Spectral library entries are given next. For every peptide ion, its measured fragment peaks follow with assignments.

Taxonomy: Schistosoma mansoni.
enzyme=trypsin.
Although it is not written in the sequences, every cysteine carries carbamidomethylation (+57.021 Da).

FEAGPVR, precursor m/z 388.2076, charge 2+
628.341 -> 0.10 y6
499.298 -> 0.36 y5
482.272 -> 0.03 y5-NH3
428.260 -> 0.10 y4
411.235 -> 0.04 y4-NH3
371.239 -> 0.06 y3
355.069 -> 0.23
354.212 -> 0.07 y3-NH3
297.191 -> 0.03
288.202 -> 0.06
285.009 -> 0.19
277.118 -> 0.07 b2
260.196 -> 0.03
249.122 -> 0.25 a2
244.165 -> 0.03
226.118 -> 0.04 internal-AGP
201.123 -> 0.06
197.128 -> 0.05 internal-PV
187.144 -> 0.03
186.090 -> 0.09
185.165 -> 0.03
175.119 -> 0.22 y1
173.128 -> 0.06
169.133 -> 0.05 internal-PV-CO
158.092 -> 0.07 y1-NH3
155.081 -> 0.03 internal-GP
147.113 -> 0.07
136.076 -> 0.03
130.086 -> 0.05
129.102 -> 0.13
120.081 -> 1.00 immonium F
110.071 -> 0.05
102.055 -> 0.09 immonium E
91.057 -> 0.17
86.097 -> 0.52
84.081 -> 0.11
84.045 -> 0.05 immonium E-H2O
73.047 -> 0.07
72.081 -> 0.16 immonium V
70.065 -> 0.17 immonium P
P(correct): 0.99

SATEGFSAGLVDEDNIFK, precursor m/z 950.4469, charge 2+
1512.730 -> 0.34
1308.641 -> 0.58
1307.654 -> 0.38 y12
1221.628 -> 0.34
1220.598 -> 0.31 y11
1209.594 -> 0.29
1150.587 -> 0.40
1149.566 -> 0.42 y10
1127.494 -> 0.41
1096.512 -> 0.88
1040.454 -> 0.45
979.474 -> 0.63 y8
967.428 -> 0.52
880.396 -> 0.47 y7
836.419 -> 0.29
785.329 -> 0.45
765.379 -> 0.47 y6
636.338 -> 0.31 y5
586.232 -> 0.59
521.310 -> 0.42 y4
487.165 -> 1.00
428.179 -> 0.50 b5-H2O
374.119 -> 0.32
358.122 -> 0.46
317.176 -> 0.48
300.154 -> 0.53
294.181 -> 0.51 y2
288.117 -> 0.46 internal-TEG
245.076 -> 0.57
242.113 -> 0.44 b3-H2O
231.097 -> 0.32
228.134 -> 0.29
217.081 -> 0.28
213.087 -> 0.44
201.123 -> 0.49
175.119 -> 0.65
159.077 -> 0.46 b2
147.113 -> 0.53 y1
136.076 -> 0.82
131.079 -> 0.35 a2
P(correct): 0.99

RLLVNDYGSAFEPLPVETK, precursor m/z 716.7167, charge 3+
1365.674 -> 0.17 b12
1089.569 -> 0.72 b10
1061.574 -> 0.38 a10
1059.564 -> 0.18 y9
1030.544 -> 0.11
1018.535 -> 0.23 b9
1000.520 -> 0.41 b9-H2O
950.351 -> 0.35
931.499 -> 0.20 b8
912.500 -> 0.15 y8
894.499 -> 0.17 y8-H2O
874.475 -> 0.09 b7
820.403 -> 0.09
807.349 -> 0.30
783.461 -> 0.94 y7
759.436 -> 0.17
711.415 -> 0.91 b6
706.301 -> 0.51
688.401 -> 0.12
596.387 -> 0.10 b5
591.273 -> 0.17
573.325 -> 1.00 y5
555.315 -> 0.09 y5-H2O
482.345 -> 0.09 b4
433.189 -> 0.11
419.224 -> 0.16
377.204 -> 0.09 y3
359.192 -> 0.12 y3-H2O
326.171 -> 0.18 internal-PVE
317.176 -> 0.09
302.150 -> 0.17
277.119 -> 0.09 internal-FE
261.156 -> 0.10
248.161 -> 0.13 y2
211.144 -> 0.11 internal-PL
199.181 -> 0.20
197.129 -> 0.13 internal-PV
183.149 -> 0.22 internal-PL-CO
169.134 -> 0.11 internal-PV-CO
155.082 -> 0.10
P(correct): 0.99

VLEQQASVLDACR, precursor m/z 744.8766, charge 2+
1276.595 -> 0.26 y11
1259.581 -> 0.08
1147.549 -> 0.26 y10
1130.531 -> 0.09 y10-NH3
1019.495 -> 0.71 y9
1002.468 -> 0.20 y9-NH3
891.434 -> 1.00 y8
820.399 -> 0.73 y7
733.366 -> 0.28 y6
728.360 -> 0.23
727.373 -> 0.22
634.299 -> 0.54 y5
632.282 -> 0.09
615.347 -> 0.07
544.275 -> 0.06
521.216 -> 0.24 y4
488.283 -> 0.07
439.193 -> 0.05
406.187 -> 0.46 y3
394.481 -> 0.12
394.451 -> 0.10
394.397 -> 0.07
368.156 -> 0.07
351.130 -> 0.07
342.203 -> 0.07 b3
258.108 -> 0.16 internal-EQ
257.125 -> 0.05 internal-QQ
243.134 -> 0.07 internal-LE
240.098 -> 0.30 internal-EQ-H2O
213.160 -> 0.32 b2
185.165 -> 0.42 a2
175.119 -> 0.39 y1
147.113 -> 0.05
147.076 -> 0.05
143.118 -> 0.06
136.076 -> 0.11
129.102 -> 0.21
129.066 -> 0.11
120.081 -> 0.19
110.071 -> 0.07
P(correct): 0.99